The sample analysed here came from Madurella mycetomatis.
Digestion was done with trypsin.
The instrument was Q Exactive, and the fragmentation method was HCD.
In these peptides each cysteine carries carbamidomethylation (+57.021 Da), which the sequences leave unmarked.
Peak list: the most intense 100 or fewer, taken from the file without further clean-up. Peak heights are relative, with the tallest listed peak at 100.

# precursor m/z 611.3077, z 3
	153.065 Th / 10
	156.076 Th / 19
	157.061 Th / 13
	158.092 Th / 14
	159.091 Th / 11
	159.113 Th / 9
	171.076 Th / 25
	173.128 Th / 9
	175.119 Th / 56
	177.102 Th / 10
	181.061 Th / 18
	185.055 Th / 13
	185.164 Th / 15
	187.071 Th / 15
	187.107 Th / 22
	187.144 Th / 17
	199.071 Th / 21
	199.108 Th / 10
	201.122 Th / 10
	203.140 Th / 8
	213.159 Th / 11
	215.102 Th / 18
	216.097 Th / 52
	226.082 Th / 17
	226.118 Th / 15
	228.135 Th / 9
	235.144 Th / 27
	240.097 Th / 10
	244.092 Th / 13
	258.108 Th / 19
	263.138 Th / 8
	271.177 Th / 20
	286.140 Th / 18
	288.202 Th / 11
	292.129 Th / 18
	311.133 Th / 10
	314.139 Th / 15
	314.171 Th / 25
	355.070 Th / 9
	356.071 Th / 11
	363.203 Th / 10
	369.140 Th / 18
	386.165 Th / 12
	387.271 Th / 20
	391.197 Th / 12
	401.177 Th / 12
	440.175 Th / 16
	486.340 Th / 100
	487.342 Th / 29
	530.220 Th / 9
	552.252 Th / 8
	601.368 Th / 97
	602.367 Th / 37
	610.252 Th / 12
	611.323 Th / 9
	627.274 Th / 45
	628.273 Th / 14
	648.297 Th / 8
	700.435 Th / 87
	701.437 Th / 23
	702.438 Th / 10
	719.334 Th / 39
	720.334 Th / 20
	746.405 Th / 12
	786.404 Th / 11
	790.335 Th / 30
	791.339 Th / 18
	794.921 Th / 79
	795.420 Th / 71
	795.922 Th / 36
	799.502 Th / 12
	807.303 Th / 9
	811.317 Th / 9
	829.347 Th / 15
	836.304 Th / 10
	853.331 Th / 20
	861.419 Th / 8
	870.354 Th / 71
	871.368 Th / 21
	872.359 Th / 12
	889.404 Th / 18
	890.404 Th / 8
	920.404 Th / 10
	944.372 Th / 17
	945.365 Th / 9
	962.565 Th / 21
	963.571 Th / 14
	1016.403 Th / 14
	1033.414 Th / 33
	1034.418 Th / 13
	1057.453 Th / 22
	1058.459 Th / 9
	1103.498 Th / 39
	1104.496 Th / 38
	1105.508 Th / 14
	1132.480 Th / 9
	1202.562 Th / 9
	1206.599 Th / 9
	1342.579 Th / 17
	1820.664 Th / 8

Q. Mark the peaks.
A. 175.119 = y1+ +R; 288.202 = y2+ +L; 387.271 = y3+ +V; 486.340 = y4+ +V; 601.368 = y5+ +D; 700.435 = y6+ +V; 799.502 = y7+ +V; 962.565 = y8+ +Y; 794.921 = y13++; 244.092 = b2+ +NE; 870.354 = b7+; 1033.414 = b8+ +Y; 1132.480 = b9+ +V; 158.092 = y1-NH3+; 271.177 = y2-NH3+; 786.404 = y13-NH3++; 226.082 = b2-H2O+; 853.331 = b7-NH3+; 1016.403 = b8-NH3+; 216.097 = a2+; 1104.496 = a9+; 185.164 = int VL-CO; 187.107 = int VD-CO; 213.159 = int VL; 215.102 = int VD; 235.144 = int YV-CO; 263.138 = int YV; 314.171 = int VVD; 401.177 = int RED; 530.220 = int ERED; 627.274 = int PERED; 790.335 = int PEREDY; 487.342 = y4+ isotope; 602.367 = y5+ isotope; 628.273 = int PERED isotope; 701.437 = y6+ isotope; 702.438 = y6+ 2nd isotope; 791.339 = int PEREDY isotope; 795.420 = y13++ isotope; 795.922 = y13++ 2nd isotope; 963.571 = y8+ isotope; 1034.418 = b8+ isotope; 1105.508 = a9+ isotope

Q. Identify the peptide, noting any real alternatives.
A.
  NEPEREDYVVDVVLR 90%